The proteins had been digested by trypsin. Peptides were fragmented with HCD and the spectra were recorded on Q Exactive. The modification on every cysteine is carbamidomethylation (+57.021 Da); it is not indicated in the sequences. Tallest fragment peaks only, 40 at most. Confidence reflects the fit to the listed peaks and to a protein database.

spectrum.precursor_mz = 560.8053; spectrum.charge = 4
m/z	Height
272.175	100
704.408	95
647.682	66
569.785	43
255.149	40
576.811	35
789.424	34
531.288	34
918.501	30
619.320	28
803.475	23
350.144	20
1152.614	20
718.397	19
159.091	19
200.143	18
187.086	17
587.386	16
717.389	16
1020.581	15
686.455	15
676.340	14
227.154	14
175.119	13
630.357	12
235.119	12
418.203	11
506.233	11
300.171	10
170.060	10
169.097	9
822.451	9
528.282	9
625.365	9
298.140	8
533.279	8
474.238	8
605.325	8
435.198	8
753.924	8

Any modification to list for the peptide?
No, nothing to report.

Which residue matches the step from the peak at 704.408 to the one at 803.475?
Subtraction gives 99.067, which matches the residue mass of valine (V) (99.068).

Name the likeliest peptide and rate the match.
WIPAEHAIGIPHDVPVLGYR
Reliability: 99%

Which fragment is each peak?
{"y1": 175.119, "y6": 704.408, "y7": 803.475, "y9^2+": 528.282, "y10": 1152.614, "y10^2+": 576.811, "y14^2+": 753.924, "y15^2+": 822.451, "y18^3+": 647.682, "b2": 300.171, "a2": 272.175, "int PA": 169.097, "int PH": 235.119, "int PAE": 298.140, "int PHD": 350.144, "int PAEH": 435.198, "int PAEHA": 506.233, "int PAEHAI": 619.320, "W immonium": 159.091}

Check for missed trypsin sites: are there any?
None present.